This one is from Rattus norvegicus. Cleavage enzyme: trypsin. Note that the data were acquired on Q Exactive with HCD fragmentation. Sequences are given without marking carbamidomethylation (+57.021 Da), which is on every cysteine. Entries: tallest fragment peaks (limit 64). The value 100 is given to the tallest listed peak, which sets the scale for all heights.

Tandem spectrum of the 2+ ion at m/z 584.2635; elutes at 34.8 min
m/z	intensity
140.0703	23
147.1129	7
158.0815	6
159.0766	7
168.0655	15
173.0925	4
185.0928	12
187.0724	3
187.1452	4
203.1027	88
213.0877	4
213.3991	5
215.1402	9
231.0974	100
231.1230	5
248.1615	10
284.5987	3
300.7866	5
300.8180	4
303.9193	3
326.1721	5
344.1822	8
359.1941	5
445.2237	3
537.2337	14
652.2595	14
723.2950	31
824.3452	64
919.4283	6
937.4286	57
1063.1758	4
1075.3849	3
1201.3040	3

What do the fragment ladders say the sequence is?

Precursor m/z 584.2635 at 2+ works out to 1166.512 Da neutral mass.

The y-ion series, read from the C-terminus, with a start of 19.018 (water plus a proton):
y1 147.1129: +128.0951 = K
y2 248.1615: +101.0486 = T
y4 537.2337: +289.0722 = a gap consistent with C(+57.02) + E
y5 652.2595: +115.0258 = D
y6 723.2950: +71.0355 = A
y7 824.3452: +101.0502 = T
y8 937.4286: +113.0834 = L/I
What remains between the final y ion and the whole peptide (MH+)? 230.09 = a gap consistent with E + T, or M + V

b series, read from the N-terminus, beginning at a proton (1.007):
b2 231.0974: +230.0901 = a gap consistent with E + T, or M + V
b3 344.1822: +113.0848 = L/I

Reading, N- to C-terminus: (230.0901 Da)LTAD(289.0722 Da)TK (unresolved stretches are given as masses). L = Leu or Ile.

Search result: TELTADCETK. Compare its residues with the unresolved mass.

230.0901 Da is TE, whose residues add up to 230.090.
289.0722 Da is C(+57.02)E, whose residues add up to 289.073.
The peptide's calculated mass is 1166.513 Da.

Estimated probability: 0.99
What each peak is: [(147.1129, "y1"), (159.0766, "internal AD-CO"), (173.0925, "internal TA"), (187.0724, "internal AD"), (187.1452, "internal LT-CO"), (203.1027, "a2"), (213.0877, "b2-H2O"), (215.1402, "internal LT"), (231.0974, "b2"), (248.1615, "y2"), (326.1721, "b3-H2O"), (344.1822, "b3"), (359.1941, "y3-H2O"), (537.2337, "y4"), (652.2595, "y5"), (723.2950, "y6"), (824.3452, "y7"), (937.4286, "y8")]